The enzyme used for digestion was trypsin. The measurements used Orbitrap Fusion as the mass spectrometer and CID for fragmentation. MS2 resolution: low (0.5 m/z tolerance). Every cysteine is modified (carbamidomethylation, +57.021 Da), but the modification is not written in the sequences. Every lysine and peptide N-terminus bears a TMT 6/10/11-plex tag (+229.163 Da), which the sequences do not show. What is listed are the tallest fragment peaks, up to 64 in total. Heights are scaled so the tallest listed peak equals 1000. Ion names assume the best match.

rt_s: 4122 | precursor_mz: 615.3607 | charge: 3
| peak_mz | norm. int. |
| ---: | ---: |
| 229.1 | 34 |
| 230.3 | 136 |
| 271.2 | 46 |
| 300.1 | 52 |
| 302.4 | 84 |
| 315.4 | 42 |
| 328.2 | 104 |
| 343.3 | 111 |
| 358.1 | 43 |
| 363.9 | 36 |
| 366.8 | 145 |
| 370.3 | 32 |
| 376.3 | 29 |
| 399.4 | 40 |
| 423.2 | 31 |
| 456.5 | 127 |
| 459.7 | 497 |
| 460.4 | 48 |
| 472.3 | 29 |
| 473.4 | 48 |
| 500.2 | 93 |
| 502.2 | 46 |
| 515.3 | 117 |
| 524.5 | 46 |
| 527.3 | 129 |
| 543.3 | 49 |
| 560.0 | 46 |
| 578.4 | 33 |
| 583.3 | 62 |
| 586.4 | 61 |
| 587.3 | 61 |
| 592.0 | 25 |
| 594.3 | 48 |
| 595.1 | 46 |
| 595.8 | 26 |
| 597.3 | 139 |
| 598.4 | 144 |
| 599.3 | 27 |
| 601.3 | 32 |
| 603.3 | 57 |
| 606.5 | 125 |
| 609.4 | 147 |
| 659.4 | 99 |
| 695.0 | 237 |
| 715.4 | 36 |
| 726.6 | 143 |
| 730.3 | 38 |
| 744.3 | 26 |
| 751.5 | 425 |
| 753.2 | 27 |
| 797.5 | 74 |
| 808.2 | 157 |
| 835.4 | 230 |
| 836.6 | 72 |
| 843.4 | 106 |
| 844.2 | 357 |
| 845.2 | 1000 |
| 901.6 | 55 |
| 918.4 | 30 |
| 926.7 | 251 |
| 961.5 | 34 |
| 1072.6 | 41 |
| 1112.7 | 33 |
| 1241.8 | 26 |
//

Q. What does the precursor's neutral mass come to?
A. Result 1843.060 Da; calc: (m/z − 1.00728) × 3.

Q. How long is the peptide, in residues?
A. It contains 13 residues.

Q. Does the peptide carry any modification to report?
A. No.

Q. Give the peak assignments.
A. 302.4 -> y3++ | 315.4 -> a1 | 343.3 -> b1 | 366.8 -> y4++ | 399.4 -> b6++ | 456.5 -> b2 | 459.7 -> y6++ | 515.3 -> y2-NH3 or y7-H2O++ | 524.5 -> y7++ | 527.3 -> b3 | 560.0 -> y8++ | 598.4 -> b4 | 599.3 -> b4 isotope | 609.4 -> parent-H2O+++ | 659.4 -> y10++ | 695.0 -> y11++ | 715.4 -> y4-NH3 | 726.6 -> b5 | 751.5 -> y12++ | 797.5 -> b6 | 835.4 -> b12++ | 843.4 -> y5-H2O | 918.4 -> y6 | 926.7 -> b7 | 1112.7 -> b9 | 1241.8 -> b10

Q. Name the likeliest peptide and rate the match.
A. {"LLAAQAEGEEAKR": "near certain, 99%"}

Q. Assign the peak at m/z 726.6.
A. The m/z 726.6 peak is b5, meaning the first 5 residues (LLAAQ), charge 1+.

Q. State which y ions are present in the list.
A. y3, y4, y6, y7, y8, y10, y11 and y12.

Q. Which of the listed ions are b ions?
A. b1, b2, b3, b4, b5, b6, b7, b9, b10 and b12.

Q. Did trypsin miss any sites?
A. No cut occurred after K12, so the count is 1.